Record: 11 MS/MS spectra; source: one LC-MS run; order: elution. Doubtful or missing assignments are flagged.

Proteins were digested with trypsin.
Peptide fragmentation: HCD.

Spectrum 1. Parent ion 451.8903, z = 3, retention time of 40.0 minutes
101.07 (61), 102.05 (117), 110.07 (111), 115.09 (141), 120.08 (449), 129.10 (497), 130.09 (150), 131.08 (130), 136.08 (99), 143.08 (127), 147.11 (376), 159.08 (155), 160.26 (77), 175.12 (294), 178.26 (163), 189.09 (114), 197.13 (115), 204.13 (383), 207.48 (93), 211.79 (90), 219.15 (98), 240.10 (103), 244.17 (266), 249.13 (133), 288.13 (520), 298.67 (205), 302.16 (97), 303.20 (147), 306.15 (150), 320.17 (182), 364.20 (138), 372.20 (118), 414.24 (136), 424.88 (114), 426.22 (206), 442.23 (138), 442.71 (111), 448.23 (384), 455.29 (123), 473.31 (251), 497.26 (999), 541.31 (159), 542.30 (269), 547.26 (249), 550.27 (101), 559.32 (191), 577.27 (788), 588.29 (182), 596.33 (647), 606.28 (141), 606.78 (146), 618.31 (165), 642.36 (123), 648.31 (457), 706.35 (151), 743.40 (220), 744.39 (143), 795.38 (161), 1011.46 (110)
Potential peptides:
  RYQEAM(ox)QQVGK (near certain)
Elemental formula: C56H92N18O19S; Theoretical neutral mass: 1352.6507 Da; Neutral mass: 1352.649 Da
Interpreted peaks:
  147.11 y1
  204.13 y2
  303.20 y3
  559.32 y5
  706.35 y6
  320.17 b2
  448.23 b3
  577.27 b4
  648.31 b5
  129.10 y1-H2O
  130.09 y1-NH3
  414.24 y4-NH3
  542.30 y5-NH3
  302.16 b2-H2O
  101.07 imm Q
  102.05 imm E
  136.08 imm Y

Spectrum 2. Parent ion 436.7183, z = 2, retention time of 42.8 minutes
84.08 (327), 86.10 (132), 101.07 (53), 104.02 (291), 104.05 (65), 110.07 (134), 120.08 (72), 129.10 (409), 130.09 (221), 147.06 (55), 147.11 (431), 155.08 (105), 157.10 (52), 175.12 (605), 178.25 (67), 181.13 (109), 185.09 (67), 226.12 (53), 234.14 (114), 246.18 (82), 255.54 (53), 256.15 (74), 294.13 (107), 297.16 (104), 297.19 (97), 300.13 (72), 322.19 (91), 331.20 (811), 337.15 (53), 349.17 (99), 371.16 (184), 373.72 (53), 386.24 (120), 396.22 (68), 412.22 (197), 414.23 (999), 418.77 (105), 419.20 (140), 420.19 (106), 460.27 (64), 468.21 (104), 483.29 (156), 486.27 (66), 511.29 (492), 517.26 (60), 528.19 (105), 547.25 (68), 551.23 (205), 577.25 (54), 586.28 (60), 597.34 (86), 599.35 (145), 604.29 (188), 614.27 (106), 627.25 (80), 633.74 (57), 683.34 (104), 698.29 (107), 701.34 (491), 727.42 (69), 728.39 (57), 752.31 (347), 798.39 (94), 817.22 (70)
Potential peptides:
  GSMHDVVK (very likely)
Elemental formula: C36H61N11O12S; Theoretical neutral mass: 871.4222 Da; Neutral mass: 871.422 Da
Interpreted peaks:
  147.11 y1
  246.18 y2
  460.27 y4
  597.34 y5
  528.19 b5
  627.25 b6
  129.10 y1-H2O
  130.09 y1-NH3
  84.08 imm K-NH3
  104.05 imm M
  110.07 imm H
Probable second peptide in the scan: KADVPPPSADPSK, charge 3, m/z 436.90; its peaks: y2 234.14, y3 331.20, b4 414.23, b5 511.29, y5 517.26, y6 604.29, y7 701.34, y8 798.39

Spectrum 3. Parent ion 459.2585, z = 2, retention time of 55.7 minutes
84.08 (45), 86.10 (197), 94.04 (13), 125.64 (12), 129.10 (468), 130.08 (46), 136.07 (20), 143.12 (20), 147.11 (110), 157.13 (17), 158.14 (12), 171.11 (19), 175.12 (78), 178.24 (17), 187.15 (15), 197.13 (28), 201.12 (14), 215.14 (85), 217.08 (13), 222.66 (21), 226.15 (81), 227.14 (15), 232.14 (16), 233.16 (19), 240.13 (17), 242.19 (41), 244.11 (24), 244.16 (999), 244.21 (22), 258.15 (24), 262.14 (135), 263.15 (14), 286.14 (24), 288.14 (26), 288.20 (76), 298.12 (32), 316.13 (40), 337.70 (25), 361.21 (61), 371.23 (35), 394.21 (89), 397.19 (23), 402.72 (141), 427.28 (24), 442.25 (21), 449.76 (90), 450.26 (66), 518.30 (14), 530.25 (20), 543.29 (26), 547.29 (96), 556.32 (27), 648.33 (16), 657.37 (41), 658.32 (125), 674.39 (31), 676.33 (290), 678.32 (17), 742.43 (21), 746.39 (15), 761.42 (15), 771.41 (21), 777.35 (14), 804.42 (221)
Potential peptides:
  IKEWVDK (near certain)
Elemental formula: C43H68N10O12; Theoretical neutral mass: 916.5018 Da; Neutral mass: 916.502 Da
Interpreted peaks:
  147.11 y1
  262.14 y2
  361.21 y3
  547.29 y4
  676.33 y5
  804.42 y6
  402.72 y6++
  242.19 b2
  371.23 b3
  771.41 b6
  129.10 y1-H2O
  130.08 y1-NH3
  658.32 y5-H2O
  450.26 parent-H2O++
  543.29 int(KEWV)
  84.08 imm K-NH3
  86.10 imm L/I

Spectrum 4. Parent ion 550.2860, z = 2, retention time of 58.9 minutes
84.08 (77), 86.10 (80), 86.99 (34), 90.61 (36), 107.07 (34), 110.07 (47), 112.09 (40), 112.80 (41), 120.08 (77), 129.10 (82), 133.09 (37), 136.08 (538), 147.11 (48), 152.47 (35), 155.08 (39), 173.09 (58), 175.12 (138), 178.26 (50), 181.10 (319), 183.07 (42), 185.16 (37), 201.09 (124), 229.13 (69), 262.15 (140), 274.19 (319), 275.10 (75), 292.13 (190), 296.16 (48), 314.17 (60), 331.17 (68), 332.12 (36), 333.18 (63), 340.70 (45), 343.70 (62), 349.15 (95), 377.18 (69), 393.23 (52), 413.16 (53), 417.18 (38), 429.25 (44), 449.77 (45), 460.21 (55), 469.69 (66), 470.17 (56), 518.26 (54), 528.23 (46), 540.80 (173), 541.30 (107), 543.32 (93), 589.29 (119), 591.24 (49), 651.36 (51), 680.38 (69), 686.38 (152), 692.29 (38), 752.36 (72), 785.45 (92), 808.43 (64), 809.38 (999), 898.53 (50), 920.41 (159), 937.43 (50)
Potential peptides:
  GSFGAHALSPR (very likely)
Elemental formula: C48H74N16O14; Theoretical neutral mass: 1098.5570 Da; Neutral mass: 1098.557 Da
Interpreted peaks:
  175.12 y1
  543.32 y5
  680.38 y6
  340.70 y6++
  292.13 b3
  349.15 b4
  86.10 imm L/I
  110.07 imm H
  112.09 imm R-NH3
  120.08 imm F

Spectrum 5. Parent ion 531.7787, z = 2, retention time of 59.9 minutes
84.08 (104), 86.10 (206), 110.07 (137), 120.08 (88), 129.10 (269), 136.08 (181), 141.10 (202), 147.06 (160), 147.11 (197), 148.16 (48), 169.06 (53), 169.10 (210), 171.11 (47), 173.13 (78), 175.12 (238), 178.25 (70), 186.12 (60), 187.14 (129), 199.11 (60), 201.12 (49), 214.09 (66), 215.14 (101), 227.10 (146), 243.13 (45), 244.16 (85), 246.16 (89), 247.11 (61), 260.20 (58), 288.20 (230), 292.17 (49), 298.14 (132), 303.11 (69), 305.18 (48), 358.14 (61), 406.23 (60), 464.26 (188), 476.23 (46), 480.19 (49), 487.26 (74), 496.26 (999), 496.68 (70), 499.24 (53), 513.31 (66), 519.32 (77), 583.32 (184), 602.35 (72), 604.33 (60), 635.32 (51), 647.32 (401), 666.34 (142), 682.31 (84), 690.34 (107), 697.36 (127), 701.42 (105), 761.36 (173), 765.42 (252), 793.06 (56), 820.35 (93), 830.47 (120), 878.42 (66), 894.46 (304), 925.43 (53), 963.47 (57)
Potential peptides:
  APEVM(ox)LTSAK (near certain)
Elemental formula: C45H79N11O16S; Theoretical neutral mass: 1061.5427 Da; Neutral mass: 1061.543 Da
Interpreted peaks:
  147.11 y1
  305.18 y3
  406.23 y4
  519.32 y5
  666.34 y6
  765.42 y7
  894.46 y8
  496.26 y9++
  169.10 b2
  298.14 b3
  129.10 y1-H2O
  201.12 y2-NH3
  602.35 y6-CH4SO
  701.42 y7-CH4SO
  464.26 y9-CH4SO++
  487.26 y9-H2O++
  141.10 a2
  84.08 imm K-NH3
  86.10 imm L/I

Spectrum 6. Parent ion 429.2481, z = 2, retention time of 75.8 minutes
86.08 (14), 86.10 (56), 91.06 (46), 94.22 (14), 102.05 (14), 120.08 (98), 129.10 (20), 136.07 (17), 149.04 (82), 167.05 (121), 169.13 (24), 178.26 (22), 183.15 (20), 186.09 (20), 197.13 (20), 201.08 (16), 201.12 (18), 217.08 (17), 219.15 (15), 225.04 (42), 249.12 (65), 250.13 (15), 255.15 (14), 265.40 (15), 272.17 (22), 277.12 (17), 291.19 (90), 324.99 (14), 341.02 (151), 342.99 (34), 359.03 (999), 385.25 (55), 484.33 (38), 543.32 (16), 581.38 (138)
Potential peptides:
  FEPVIPR (near certain)
Elemental formula: C41H64N10O10; Theoretical neutral mass: 856.4807 Da; Neutral mass: 856.482 Da
Interpreted peaks:
  272.17 y2
  385.25 y3
  484.33 y4
  581.38 y5
  291.19 y5++
  277.12 b2
  255.15 y2-NH3
  249.12 a2
  86.10 imm L/I
  102.05 imm E
  120.08 imm F

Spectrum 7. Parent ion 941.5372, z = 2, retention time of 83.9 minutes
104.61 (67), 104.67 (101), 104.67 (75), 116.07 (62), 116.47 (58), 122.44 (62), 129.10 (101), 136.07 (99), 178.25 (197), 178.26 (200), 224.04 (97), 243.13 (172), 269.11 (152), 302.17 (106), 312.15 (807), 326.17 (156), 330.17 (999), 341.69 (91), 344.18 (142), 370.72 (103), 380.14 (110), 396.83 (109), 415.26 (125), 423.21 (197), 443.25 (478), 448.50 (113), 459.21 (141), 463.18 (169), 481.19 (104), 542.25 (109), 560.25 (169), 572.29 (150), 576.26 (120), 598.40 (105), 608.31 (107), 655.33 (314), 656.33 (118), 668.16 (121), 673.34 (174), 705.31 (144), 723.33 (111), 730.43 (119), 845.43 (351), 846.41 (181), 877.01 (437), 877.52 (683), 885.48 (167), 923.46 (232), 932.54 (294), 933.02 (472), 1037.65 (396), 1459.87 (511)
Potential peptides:
  EHRPPIDVVIQAGVVPR (toss-up)
Neutral mass: 1881.060 Da
Interpreted peaks:
  1037.65 y10
  1459.87 y14
  730.43 y14++
  877.01 y16++
  423.21 b3
  845.43 b7
  932.54 parent-H2O++
  933.02 parent-NH3++
  877.52 y16++ M+1

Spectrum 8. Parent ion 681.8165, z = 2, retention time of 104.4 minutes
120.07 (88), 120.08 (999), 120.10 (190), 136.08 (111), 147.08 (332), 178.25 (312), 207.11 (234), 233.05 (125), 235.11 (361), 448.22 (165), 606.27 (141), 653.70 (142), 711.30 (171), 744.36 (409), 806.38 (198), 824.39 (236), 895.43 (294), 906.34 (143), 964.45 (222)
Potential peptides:
  SFIEM(ox)SLASSFAG (very likely)
Elemental formula: C60H91N13O21S; Theoretical neutral mass: 1361.6173 Da; Neutral mass: 1361.618 Da
Interpreted peaks:
  147.08 y2
  235.11 b2
  711.30 b6
  824.39 b7
  895.43 b8
  806.38 b7-H2O
  207.11 a2
  120.08 imm F

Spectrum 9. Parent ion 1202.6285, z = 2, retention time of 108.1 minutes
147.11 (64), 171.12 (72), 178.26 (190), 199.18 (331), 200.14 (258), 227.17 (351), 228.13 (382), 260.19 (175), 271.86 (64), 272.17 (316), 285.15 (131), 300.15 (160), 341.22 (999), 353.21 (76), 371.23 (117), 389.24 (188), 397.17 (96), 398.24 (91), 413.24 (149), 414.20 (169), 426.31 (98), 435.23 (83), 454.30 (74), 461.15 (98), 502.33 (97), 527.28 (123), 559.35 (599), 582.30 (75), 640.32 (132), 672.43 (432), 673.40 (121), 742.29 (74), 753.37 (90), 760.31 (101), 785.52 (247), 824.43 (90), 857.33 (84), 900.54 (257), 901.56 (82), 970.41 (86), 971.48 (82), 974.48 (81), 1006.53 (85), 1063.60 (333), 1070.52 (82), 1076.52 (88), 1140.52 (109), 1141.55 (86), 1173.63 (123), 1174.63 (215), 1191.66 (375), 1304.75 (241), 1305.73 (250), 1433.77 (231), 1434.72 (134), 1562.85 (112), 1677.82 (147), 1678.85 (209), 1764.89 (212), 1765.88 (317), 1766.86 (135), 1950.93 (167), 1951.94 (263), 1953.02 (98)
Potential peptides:
  IINLGESDEEIQYDILGLEIK (near certain)
Elemental formula: C107H174N24O38; Theoretical neutral mass: 2403.2421 Da; Neutral mass: 2403.242 Da
Interpreted peaks:
  147.11 y1
  260.19 y2
  389.24 y3
  502.33 y4
  559.35 y5
  672.43 y6
  785.52 y7
  900.54 y8
  1063.60 y9
  1191.66 y10
  1304.75 y11
  1433.77 y12
  1562.85 y13
  1764.89 y15
  1950.93 y17
  227.17 b2
  341.22 b3
  454.30 b4
  971.48 b9
  371.23 y3-H2O
  1173.63 y10-H2O
  1174.63 y10-NH3
  824.43 b8-H2O
  199.18 a2
  200.14 int(IN-CO)
  228.13 int(IN)
  285.15 int(NLG)
  300.15 int(LGE)
  398.24 int(INLG)
  413.24 int(LGLE)
  414.20 int(NLGE)
  461.15 int(ESDE)
  1951.94 y17 M+1

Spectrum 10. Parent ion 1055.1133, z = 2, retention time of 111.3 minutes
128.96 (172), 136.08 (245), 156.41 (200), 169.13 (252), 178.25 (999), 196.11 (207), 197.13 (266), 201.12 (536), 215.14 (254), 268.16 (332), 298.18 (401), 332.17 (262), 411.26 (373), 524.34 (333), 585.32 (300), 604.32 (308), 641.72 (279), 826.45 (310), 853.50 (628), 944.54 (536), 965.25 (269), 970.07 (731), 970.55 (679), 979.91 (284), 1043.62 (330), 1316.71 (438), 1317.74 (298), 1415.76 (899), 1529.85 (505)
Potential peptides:
  GIPVTLIVDSAVGAVIDKVDK (very likely)
Elemental formula: C95H165N23O30; Theoretical neutral mass: 2108.2093 Da; Neutral mass: 2108.212 Da
Interpreted peaks:
  604.32 y5
  944.54 y9
  1043.62 y10
  1316.71 y13
  1415.76 y14
  970.07 y19++
  268.16 b3
  298.18 int(PVT)
  411.26 int(IPVT)
  524.34 int(PVTLI)

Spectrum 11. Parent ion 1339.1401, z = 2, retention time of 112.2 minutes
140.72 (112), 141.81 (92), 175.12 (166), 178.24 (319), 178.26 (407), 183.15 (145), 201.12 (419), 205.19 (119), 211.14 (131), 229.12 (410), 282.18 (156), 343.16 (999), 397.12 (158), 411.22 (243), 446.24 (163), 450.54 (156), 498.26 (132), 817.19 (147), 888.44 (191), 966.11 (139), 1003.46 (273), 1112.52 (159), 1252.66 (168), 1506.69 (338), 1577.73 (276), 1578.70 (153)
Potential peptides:
  DINIPIAESFAC[+71.0371]ETVDEALEAAER (very likely)
Neutral mass: 2676.266 Da
Interpreted peaks:
  175.12 y1
  446.24 y4
  888.44 y8
  1003.46 y9
  1506.69 y13
  1577.73 y14
  229.12 b2
  343.16 b3
  201.12 a2
  183.15 int(IP-CO)
  211.14 int(IP)
  282.18 int(PIA)
  411.22 int(PIAE)
  498.26 int(PIAES)